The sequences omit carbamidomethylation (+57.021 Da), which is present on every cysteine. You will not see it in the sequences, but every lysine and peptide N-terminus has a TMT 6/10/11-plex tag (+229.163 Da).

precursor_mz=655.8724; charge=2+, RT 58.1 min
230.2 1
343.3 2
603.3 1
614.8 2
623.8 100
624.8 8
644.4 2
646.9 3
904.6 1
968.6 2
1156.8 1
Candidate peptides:
1. LTAESM(+15.99)GK, 90%
Modified residues: oxidation on M6 | Theoretical neutral mass: 1309.7317 Da | Share of listed intensity explained: 5% | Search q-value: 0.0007 | Protein match: Small ribosomal subunit protein eS1 (PAPYR_7899, A0ABQ9YMN6) | Residues: 189-196
Peak annotations:
mz,ion
343.3,b1
644.4,b4
646.9,prec-H2O++

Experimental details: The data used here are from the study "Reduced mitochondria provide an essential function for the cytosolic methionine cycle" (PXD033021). Sample origin: Paratrimastix pyriformis. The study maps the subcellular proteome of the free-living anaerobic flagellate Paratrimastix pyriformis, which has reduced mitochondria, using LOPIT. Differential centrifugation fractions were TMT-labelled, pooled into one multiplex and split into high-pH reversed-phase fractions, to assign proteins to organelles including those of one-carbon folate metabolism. Experimental condition: material: cells; tmt channels: differential centrifugation subcellular fractions (LOPIT). The proteins had been digested by trypsin. Spectra were recorded on Orbitrap Fusion using CID fragmentation. Expect fragment mass errors of up to 0.5 m/z.